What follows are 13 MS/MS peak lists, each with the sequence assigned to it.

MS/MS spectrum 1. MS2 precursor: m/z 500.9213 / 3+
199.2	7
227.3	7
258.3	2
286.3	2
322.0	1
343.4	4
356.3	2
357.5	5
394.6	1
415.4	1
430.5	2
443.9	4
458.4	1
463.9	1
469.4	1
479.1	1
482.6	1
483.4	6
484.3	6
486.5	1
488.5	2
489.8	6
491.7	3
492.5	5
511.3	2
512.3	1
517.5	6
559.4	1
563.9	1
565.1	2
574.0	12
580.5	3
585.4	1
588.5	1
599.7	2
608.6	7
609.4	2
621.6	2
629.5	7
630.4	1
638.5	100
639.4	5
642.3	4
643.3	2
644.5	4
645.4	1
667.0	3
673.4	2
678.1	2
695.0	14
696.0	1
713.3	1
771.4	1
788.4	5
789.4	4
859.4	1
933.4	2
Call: WVPQMADNAEVLK
Probability: 90%
Identified fragments:
| m/z | ion |
|---|---|
| 430.5 | y8(2+) |
| 488.5 | y4 |
| 511.3 | b4 |
| 608.6 | y11(2+) |
| 642.3 | b5 |
| 788.4 | y7 |

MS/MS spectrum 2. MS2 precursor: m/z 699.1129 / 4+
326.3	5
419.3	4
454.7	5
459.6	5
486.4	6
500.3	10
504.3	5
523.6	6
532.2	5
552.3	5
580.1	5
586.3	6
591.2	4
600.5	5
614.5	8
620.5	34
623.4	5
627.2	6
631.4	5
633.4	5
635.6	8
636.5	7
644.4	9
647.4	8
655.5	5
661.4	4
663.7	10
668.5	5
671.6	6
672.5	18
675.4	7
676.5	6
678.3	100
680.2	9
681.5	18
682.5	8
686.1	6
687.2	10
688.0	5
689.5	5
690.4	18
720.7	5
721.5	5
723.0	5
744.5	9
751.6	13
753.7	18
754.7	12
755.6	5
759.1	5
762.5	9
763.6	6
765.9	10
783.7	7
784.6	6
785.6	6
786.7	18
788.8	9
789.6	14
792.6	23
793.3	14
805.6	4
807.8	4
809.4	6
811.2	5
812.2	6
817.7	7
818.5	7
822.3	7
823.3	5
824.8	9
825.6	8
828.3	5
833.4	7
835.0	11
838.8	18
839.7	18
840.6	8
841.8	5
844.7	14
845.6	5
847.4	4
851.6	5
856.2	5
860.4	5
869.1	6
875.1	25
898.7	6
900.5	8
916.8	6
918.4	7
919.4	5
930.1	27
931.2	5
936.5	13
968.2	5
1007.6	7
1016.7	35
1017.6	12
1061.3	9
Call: VYGVLTEPGEATAIFSIFGSHLGYHK
Probability: 99%
Identified fragments:
| m/z | ion |
|---|---|
| 419.3 | b4 |
| 532.2 | b5 |
| 633.4 | b6 |
| 678.3 | y19(3+) |
| 744.5 | b7-H2O or y13-H2O(2+) |
| 753.7 | y13(2+) |
| 762.5 | b7 |
| 765.9 | b15-H2O(2+) |
| 788.8 | y14(2+) |
| 792.6 | y22(3+) |
| 844.7 | y24(3+) |
| 875.1 | y16(2+) or b17(2+) |
| 1016.7 | y19(2+) |

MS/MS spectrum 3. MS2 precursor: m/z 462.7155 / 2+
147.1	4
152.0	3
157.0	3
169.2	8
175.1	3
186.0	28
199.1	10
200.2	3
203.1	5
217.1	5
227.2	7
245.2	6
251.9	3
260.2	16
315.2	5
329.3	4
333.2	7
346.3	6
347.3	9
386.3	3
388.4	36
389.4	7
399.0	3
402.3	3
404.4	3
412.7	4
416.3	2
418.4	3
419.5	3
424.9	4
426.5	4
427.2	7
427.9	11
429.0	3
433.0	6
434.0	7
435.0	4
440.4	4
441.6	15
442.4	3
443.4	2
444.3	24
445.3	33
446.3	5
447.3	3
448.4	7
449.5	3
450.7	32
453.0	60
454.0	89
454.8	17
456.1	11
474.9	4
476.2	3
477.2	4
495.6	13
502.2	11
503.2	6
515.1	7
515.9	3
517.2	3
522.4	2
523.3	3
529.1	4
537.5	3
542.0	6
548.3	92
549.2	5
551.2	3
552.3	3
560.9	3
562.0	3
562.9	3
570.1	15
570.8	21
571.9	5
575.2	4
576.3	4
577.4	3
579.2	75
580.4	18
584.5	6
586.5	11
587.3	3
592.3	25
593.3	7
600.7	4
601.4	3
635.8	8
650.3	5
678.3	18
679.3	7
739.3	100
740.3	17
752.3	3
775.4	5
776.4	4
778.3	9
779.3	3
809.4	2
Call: GQFDMAQK
Probability: 99%
Identified fragments:
| m/z | ion |
|---|---|
| 147.1 | y1 |
| 186.0 | b2 |
| 333.2 | b3 |
| 346.3 | y3 |
| 454.0 | prec-H2O(2+) |
| 477.2 | y4 |
| 579.2 | b5 |
| 580.4 | b5 iso1 |
| 592.3 | y5 |
| 593.3 | y5 iso1 |
| 650.3 | b6 |
| 739.3 | y6 |
| 740.3 | y6 iso1 |
| 778.3 | b7 |
| 779.3 | b7 iso1 |

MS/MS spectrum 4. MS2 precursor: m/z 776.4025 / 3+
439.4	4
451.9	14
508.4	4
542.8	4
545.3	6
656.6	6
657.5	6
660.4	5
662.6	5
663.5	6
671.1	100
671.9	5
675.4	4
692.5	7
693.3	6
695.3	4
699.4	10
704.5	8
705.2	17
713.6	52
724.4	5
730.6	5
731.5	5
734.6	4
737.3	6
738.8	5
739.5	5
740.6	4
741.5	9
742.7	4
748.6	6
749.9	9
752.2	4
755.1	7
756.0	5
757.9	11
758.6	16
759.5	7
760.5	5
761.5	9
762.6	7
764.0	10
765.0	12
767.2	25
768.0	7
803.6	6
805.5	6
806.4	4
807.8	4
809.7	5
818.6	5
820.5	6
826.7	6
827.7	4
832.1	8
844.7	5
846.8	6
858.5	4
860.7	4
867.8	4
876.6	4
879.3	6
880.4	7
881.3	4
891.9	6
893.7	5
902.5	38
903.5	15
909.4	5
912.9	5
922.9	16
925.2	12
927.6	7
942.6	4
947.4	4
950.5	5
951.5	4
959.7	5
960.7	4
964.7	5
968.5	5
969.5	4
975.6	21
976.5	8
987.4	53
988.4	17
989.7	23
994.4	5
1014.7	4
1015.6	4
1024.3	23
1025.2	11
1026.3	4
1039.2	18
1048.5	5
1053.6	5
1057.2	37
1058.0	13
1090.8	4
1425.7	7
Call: SYVGSEHVQPPMLPLFPVAMK
Probability: 99%
Identified fragments:
| m/z | ion |
|---|---|
| 451.9 | y8(2+) |
| 545.3 | y5 |
| 671.1 | y12(2+) |
| 692.5 | y6 |
| 713.6 | b13(2+) |
| 805.5 | y7 |
| 902.5 | y8 |
| 903.5 | y8 iso1 |
| 987.4 | b9 |
| 988.4 | b9 iso1 |
| 989.7 | y18(2+) |
| 1015.6 | y9 |
| 1039.2 | y19(2+) |
| 1425.7 | b13 |

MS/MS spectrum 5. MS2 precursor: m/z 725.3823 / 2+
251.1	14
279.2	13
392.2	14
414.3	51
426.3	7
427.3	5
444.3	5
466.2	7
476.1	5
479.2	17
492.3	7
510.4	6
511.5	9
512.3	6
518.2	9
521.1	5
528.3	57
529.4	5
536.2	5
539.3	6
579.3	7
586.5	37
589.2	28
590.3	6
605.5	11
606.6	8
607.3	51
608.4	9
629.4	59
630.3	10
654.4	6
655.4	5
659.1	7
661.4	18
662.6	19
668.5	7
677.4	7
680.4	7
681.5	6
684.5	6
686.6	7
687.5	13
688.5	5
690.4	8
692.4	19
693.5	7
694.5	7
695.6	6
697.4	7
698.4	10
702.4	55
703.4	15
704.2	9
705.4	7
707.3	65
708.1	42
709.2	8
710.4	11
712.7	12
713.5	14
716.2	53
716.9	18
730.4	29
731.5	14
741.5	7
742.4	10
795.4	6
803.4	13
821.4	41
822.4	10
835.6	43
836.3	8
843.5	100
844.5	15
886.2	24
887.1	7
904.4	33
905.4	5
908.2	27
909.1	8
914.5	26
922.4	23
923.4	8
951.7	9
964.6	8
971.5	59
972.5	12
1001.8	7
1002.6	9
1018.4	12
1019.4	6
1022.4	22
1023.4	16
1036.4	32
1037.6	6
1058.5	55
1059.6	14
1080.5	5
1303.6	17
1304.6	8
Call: DYLSGAITTNPGLK
Probability: 99%
Identified fragments:
| m/z | ion |
|---|---|
| 251.1 | a2 |
| 279.2 | b2 |
| 392.2 | b3 |
| 414.3 | y4 |
| 479.2 | b4 |
| 518.2 | b5-H2O |
| 528.3 | y5 |
| 529.4 | y5 iso1 |
| 536.2 | b5 |
| 579.3 | a6 |
| 586.5 | y12(2+) |
| 589.2 | b6-H2O |
| 590.3 | b6-H2O iso1 |
| 607.3 | b6 |
| 608.4 | b6 iso1 |
| 629.4 | y6 |
| 630.3 | y6 iso1 |
| 702.4 | b7-H2O |
| 703.4 | b7-H2O iso1 |
| 716.2 | prec-H2O(2+) |
| 730.4 | y7 |
| 731.5 | y7 iso1 |
| 803.4 | b8-H2O |
| 821.4 | b8 |
| 822.4 | b8 iso1 |
| 843.5 | y8 |
| 844.5 | y8 iso1 |
| 904.4 | b9-H2O |
| 905.4 | b9-H2O iso1 |
| 914.5 | y9 |
| 922.4 | b9 |
| 923.4 | b9 iso1 |
| 971.5 | y10 |
| 972.5 | y10 iso1 |
| 1036.4 | b10 |
| 1037.6 | b10 iso1 |
| 1058.5 | y11 |
| 1059.6 | y11 iso1 |
| 1303.6 | b13 |
| 1304.6 | b13 iso1 |

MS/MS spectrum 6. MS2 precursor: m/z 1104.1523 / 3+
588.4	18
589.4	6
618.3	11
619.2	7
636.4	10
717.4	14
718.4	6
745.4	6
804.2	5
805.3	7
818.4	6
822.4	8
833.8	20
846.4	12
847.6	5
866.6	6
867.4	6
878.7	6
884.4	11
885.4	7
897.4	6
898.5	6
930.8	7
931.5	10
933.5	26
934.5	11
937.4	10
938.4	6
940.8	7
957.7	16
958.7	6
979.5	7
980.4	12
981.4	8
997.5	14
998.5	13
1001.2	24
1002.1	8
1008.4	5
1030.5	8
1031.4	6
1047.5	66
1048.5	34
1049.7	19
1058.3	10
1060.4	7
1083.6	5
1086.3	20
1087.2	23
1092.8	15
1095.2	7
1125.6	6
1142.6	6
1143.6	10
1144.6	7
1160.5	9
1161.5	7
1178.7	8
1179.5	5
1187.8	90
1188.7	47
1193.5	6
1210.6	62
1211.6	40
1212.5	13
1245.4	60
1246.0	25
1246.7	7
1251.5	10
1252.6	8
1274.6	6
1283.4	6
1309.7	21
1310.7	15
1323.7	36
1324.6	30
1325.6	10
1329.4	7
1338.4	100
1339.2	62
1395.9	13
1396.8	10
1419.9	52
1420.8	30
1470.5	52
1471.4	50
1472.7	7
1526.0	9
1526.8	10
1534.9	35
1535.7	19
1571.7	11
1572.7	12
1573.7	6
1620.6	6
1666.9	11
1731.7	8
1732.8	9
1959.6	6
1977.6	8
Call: NQETYGEDPYLSGTYASYFVQGLQGDHDR
Probability: 90%
Source protein: Putative beta-D-xylosidase 5 (CGI_10017858, K1QYF0)
Identified fragments:
| m/z | ion |
|---|---|
| 618.3 | b5-H2O |
| 636.4 | b5 or y11(2+) |
| 805.3 | b7-NH3 |
| 878.7 | y15(2+) |
| 897.4 | y8 |
| 937.4 | b8 |
| 938.4 | b8 iso1 |
| 957.7 | y17(2+) |
| 1001.2 | y18(2+) |
| 1008.4 | y9-NH3 |
| 1143.6 | b20(2+) |
| 1178.7 | y21-H2O(2+) |
| 1187.8 | y21(2+) |
| 1245.4 | y22(2+) |
| 1309.7 | y23(2+) |
| 1338.4 | y24(2+) |
| 1419.9 | y25(2+) |
| 1470.5 | y26(2+) |
| 1534.9 | y27(2+) |

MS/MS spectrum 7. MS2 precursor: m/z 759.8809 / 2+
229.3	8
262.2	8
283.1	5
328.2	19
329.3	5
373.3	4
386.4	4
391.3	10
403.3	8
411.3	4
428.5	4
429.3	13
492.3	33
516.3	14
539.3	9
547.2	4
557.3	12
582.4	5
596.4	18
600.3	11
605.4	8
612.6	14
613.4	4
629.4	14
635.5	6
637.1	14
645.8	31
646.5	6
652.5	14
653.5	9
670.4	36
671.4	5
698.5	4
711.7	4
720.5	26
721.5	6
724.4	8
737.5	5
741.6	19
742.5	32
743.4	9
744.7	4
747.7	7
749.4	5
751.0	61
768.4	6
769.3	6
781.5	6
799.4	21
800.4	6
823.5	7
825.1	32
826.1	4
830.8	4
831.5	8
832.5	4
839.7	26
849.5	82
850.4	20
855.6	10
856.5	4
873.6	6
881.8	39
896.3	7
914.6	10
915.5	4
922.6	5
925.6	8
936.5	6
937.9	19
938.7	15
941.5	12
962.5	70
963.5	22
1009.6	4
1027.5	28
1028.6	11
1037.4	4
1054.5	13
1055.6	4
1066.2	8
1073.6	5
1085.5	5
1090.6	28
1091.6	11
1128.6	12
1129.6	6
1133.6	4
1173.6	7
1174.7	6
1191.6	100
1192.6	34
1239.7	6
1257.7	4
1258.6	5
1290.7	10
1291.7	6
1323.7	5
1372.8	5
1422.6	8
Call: DLVTQIEDLTEDK
Probability: 99%
Identified fragments:
| m/z | ion |
|---|---|
| 229.3 | b2 |
| 262.2 | y2 |
| 328.2 | b3 |
| 391.3 | y3 |
| 411.3 | b4-H2O |
| 429.3 | b4 |
| 492.3 | y4 |
| 539.3 | b5-H2O |
| 557.3 | b5 |
| 596.4 | y10(2+) |
| 605.4 | y5 |
| 645.8 | y11(2+) |
| 670.4 | b6 |
| 671.4 | b6 iso1 |
| 720.5 | y6 |
| 721.5 | y6 iso1 |
| 751.0 | prec-H2O(2+) |
| 781.5 | b7-H2O |
| 799.4 | b7 |
| 800.4 | b7 iso1 |
| 831.5 | y7-H2O |
| 832.5 | y7-H2O iso1 |
| 849.5 | y7 |
| 850.4 | y7 iso1 |
| 914.6 | b8 |
| 915.5 | b8 iso1 |
| 962.5 | y8 |
| 963.5 | y8 iso1 |
| 1009.6 | b9-H2O |
| 1027.5 | b9 |
| 1028.6 | b9 iso1 |
| 1073.6 | y9-NH3 |
| 1090.6 | y9 |
| 1091.6 | y9 iso1 |
| 1128.6 | b10 |
| 1129.6 | b10 iso1 |
| 1173.6 | y10-H2O |
| 1191.6 | y10 |
| 1192.6 | y10 iso1 |
| 1239.7 | b11-H2O |
| 1257.7 | b11 |
| 1290.7 | y11 |
| 1291.7 | y11 iso1 |
| 1372.8 | b12 |

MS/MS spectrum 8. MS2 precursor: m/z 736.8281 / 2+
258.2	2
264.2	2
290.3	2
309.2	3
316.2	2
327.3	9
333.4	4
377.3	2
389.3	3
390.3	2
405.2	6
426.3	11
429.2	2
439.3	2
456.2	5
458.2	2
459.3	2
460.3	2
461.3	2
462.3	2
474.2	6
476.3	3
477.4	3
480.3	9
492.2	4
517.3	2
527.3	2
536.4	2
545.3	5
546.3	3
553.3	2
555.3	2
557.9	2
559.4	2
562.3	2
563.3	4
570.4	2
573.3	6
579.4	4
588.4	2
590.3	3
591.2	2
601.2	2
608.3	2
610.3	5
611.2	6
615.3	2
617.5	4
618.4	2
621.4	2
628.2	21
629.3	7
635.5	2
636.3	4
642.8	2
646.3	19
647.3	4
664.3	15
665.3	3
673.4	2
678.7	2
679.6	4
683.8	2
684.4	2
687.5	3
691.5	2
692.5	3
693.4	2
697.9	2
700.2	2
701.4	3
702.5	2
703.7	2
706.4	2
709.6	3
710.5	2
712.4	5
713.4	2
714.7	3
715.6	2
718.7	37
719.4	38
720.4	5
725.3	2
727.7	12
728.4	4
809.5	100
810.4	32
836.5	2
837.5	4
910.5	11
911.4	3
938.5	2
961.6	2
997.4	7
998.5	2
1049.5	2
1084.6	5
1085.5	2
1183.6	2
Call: SDGESSTPPPIDDR
Probability: 99%
Source protein: Ig-like domain-containing protein (A0A8W8LLZ0)
Identified fragments:
| m/z | ion |
|---|---|
| 290.3 | y2 |
| 389.3 | b4 |
| 405.2 | y3 |
| 476.3 | b5 |
| 545.3 | b6-H2O |
| 563.3 | b6 |
| 646.3 | b7-H2O |
| 647.3 | b7-H2O iso1 |
| 664.3 | b7 |
| 665.3 | b7 iso1 |
| 712.4 | y6 |
| 713.4 | y6 iso1 |
| 727.7 | prec-H2O(2+) |
| 809.5 | y7 |
| 810.4 | y7 iso1 |
| 910.5 | y8 |
| 911.4 | y8 iso1 |
| 1084.6 | y10 |
| 1085.5 | y10 iso1 |
| 1183.6 | b12 |

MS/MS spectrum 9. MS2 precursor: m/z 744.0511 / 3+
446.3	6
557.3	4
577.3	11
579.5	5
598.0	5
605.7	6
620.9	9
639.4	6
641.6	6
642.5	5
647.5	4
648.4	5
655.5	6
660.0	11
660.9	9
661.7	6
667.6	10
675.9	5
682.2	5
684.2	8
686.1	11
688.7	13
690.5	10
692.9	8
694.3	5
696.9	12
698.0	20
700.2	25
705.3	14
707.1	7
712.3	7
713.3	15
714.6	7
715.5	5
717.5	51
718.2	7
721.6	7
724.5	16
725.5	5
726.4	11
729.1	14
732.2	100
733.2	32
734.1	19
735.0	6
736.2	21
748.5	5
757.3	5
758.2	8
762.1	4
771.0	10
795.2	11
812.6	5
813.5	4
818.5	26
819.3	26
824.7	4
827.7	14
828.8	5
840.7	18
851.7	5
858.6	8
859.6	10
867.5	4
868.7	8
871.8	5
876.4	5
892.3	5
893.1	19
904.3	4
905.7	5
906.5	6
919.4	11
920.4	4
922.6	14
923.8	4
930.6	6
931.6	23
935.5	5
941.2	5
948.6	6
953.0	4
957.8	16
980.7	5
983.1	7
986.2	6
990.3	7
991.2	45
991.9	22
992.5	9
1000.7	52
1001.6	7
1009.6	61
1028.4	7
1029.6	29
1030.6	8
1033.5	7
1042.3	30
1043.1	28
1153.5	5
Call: VLGVC[Carbamidomethyl]LIHC[Carbamidomethyl]TGTTAGIMEGLK
Probability: 99%
Identified fragments:
| m/z | ion |
|---|---|
| 446.3 | y4 |
| 577.3 | y5 |
| 690.5 | y6 |
| 698.0 | b13-H2O(2+) |
| 771.0 | b15(2+) |
| 795.2 | y15(2+) |
| 818.5 | y8 |
| 827.7 | b16(2+) |
| 893.1 | b17(2+) |
| 919.4 | y9 |
| 920.4 | y9 iso1 |
| 931.6 | y17(2+) |
| 957.8 | b18(2+) |
| 1000.7 | y19-H2O(2+) |
| 1009.6 | y19(2+) |
| 1153.5 | b10 |

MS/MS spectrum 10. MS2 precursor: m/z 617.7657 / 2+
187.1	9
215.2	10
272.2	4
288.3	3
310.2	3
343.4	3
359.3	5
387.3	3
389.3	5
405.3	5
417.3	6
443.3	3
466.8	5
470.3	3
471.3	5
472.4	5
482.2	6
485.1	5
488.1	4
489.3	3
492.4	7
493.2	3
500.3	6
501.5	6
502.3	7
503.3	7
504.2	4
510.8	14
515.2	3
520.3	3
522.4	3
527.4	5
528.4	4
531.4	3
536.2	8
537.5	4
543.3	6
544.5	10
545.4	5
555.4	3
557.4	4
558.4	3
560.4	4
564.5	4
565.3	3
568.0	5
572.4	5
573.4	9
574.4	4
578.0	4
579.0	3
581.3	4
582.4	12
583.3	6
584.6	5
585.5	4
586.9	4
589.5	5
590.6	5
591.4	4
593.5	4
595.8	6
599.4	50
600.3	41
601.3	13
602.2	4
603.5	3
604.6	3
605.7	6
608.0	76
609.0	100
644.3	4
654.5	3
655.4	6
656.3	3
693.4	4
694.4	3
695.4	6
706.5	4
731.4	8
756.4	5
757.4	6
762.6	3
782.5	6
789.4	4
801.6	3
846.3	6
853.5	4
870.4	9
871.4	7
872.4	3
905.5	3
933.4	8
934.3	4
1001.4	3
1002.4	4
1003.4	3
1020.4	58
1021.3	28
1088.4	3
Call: TLSSDSSSC[Carbamidomethyl]YK
Probability: 99%
Identified fragments:
| m/z | ion |
|---|---|
| 187.1 | a2 |
| 215.2 | b2 |
| 310.2 | y2 |
| 470.3 | y3 |
| 510.8 | y9(2+) |
| 609.0 | prec-H2O(2+) |
| 644.3 | y5 |
| 731.4 | y6 |
| 846.3 | y7 |
| 933.4 | y8 |
| 934.3 | y8 iso1 |
| 1002.4 | y9-H2O |
| 1020.4 | y9 |
| 1021.3 | y9 iso1 |
| 1088.4 | b10 |

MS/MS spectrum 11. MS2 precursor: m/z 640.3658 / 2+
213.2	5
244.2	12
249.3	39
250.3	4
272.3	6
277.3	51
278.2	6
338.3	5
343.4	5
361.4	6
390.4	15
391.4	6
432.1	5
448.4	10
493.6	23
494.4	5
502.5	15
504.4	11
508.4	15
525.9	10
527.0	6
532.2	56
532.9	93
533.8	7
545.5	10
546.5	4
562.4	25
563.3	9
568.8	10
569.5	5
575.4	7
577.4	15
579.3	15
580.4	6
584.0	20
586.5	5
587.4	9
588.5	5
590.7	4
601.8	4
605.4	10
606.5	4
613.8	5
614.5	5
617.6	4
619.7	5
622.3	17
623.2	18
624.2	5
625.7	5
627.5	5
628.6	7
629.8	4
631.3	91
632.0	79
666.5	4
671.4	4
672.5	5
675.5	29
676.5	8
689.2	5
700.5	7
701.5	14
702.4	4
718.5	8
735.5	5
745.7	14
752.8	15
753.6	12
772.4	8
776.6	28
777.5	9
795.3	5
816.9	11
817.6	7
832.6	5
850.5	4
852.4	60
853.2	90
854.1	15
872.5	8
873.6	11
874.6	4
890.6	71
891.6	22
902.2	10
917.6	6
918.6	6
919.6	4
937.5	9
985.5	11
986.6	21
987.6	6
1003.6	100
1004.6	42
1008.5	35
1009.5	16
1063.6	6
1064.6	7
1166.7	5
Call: IYLNTINSTLK
Probability: 99%
Source protein: Novel STAND NTPase 3 domain-containing protein (A0A8W8JQM0)
Identified fragments:
| m/z | ion |
|---|---|
| 249.3 | a2 |
| 277.3 | b2 |
| 338.3 | y6(2+) |
| 343.4 | y3-H2O |
| 361.4 | y3 |
| 390.4 | b3 |
| 391.4 | b3 iso1 |
| 448.4 | y4 |
| 493.6 | y9-H2O(2+) |
| 502.5 | y9(2+) |
| 504.4 | b4 |
| 562.4 | y5 |
| 563.3 | y5 iso1 |
| 577.4 | a5 |
| 584.0 | y10(2+) |
| 587.4 | b5-H2O |
| 605.4 | b5 |
| 606.5 | b5 iso1 |
| 631.3 | prec-H2O(2+) |
| 675.5 | y6 |
| 676.5 | y6 iso1 |
| 700.5 | b6-H2O |
| 701.5 | b6-NH3 |
| 702.4 | b6-NH3 iso1 |
| 718.5 | b6 |
| 776.6 | y7 |
| 777.5 | y7 iso1 |
| 832.6 | b7 |
| 872.5 | y8-H2O |
| 890.6 | y8 |
| 891.6 | y8 iso1 |
| 986.6 | y9-NH3 |
| 987.6 | y9-NH3 iso1 |
| 1003.6 | y9 |
| 1004.6 | y9 iso1 |
| 1166.7 | y10 |

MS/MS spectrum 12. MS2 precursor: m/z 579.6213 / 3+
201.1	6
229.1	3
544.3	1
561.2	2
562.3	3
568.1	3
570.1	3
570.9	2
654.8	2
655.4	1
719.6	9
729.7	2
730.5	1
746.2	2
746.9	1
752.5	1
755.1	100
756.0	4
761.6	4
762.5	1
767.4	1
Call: DIAEDNALKNPDFFK
Probability: 90%
Identified fragments:
| m/z | ion |
|---|---|
| 201.1 | a2 |
| 229.1 | b2 |
| 544.3 | b5 |
| 719.6 | y12(2+) |
| 755.1 | y13(2+) |

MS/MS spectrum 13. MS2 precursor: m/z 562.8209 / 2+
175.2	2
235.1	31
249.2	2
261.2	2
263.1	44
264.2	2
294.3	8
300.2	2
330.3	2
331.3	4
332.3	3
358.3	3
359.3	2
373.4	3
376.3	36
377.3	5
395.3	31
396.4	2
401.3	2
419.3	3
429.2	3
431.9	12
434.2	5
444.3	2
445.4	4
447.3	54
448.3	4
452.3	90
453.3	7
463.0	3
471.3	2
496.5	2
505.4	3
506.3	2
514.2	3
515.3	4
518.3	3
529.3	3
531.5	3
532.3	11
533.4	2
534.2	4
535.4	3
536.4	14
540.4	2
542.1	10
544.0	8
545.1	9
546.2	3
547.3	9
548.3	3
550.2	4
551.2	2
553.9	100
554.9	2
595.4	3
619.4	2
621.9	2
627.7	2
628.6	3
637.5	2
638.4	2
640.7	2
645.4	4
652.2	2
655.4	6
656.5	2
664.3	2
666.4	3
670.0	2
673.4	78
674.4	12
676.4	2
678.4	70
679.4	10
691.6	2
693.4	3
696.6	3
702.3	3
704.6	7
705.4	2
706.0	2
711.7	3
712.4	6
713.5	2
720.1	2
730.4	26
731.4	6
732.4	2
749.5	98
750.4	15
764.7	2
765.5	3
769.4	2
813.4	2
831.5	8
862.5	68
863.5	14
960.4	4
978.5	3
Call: DFLALLGTFK
Probability: 99%
Identified fragments:
| m/z | ion |
|---|---|
| 235.1 | a2 |
| 263.1 | b2 |
| 294.3 | y2 |
| 358.3 | b3-H2O |
| 376.3 | b3 |
| 395.3 | y3 |
| 396.4 | y3 iso1 |
| 419.3 | a4 |
| 429.2 | b4-H2O |
| 431.9 | y8(2+) |
| 434.2 | y4-H2O |
| 447.3 | b4 |
| 448.3 | b4 iso1 |
| 452.3 | y4 |
| 453.3 | y4 iso1 |
| 532.3 | a5 |
| 547.3 | y5-H2O |
| 553.9 | prec-H2O(2+) |
| 645.4 | a6 |
| 655.4 | b6-H2O |
| 656.5 | b6-H2O iso1 |
| 673.4 | b6 |
| 674.4 | b6 iso1 |
| 678.4 | y6 |
| 679.4 | y6 iso1 |
| 712.4 | b7-H2O |
| 713.5 | b7-H2O iso1 |
| 730.4 | b7 |
| 749.5 | y7 |
| 750.4 | y7 iso1 |
| 831.5 | b8 |
| 862.5 | y8 |
| 863.5 | y8 iso1 |

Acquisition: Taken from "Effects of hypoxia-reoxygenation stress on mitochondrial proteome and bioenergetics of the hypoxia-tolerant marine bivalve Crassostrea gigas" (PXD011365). Species: Magallana gigas. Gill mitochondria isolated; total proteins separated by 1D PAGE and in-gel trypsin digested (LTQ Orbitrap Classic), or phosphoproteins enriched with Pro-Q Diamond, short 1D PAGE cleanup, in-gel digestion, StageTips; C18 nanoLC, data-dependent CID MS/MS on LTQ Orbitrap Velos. For digestion, trypsin was used. Low-resolution MS/MS; allow 0.5 m/z on fragment masses.